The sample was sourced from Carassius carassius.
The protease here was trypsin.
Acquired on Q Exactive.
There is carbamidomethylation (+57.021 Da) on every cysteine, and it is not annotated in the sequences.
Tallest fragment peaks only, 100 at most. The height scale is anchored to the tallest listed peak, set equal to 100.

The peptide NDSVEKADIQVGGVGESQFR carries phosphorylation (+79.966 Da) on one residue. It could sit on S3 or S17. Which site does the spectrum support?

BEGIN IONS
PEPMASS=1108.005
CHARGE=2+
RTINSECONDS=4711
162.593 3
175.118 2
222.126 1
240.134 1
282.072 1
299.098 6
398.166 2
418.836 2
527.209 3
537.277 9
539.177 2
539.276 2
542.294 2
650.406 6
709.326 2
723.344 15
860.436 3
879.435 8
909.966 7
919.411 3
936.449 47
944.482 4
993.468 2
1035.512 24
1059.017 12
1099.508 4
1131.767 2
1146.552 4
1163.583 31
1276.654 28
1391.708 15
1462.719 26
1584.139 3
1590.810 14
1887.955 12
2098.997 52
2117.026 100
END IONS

On the basis of y9 at 936.449, y11 at 1163.583 and y12 at 1276.654, the site that fits is S3, not S17. The location is S3: NDS[Phospho]VEKADIQVGGVGESQFR.

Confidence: 0.99
Labelled peaks:
* 175.118 = y1
* 299.098 = b3-H3PO4
* 398.166 = b4-H3PO4
* 527.209 = b5-H3PO4
* 537.277 = y4
* 723.344 = y6
* 860.436 = y16^2
* 879.435 = y8
* 909.966 = y17^2
* 919.411 = y9-NH3
* 936.449 = y9
* 944.482 = y18-H3PO4^2
* 993.468 = y18^2
* 1035.512 = y10
* 1059.017 = parent-H3PO4^2
* 1099.508 = parent-NH3^2
* 1146.552 = y11-NH3
* 1163.583 = y11
* 1276.654 = y12
* 1391.708 = y13
* 1462.719 = y14
* 1590.810 = y15
* 1887.955 = y18-H3PO4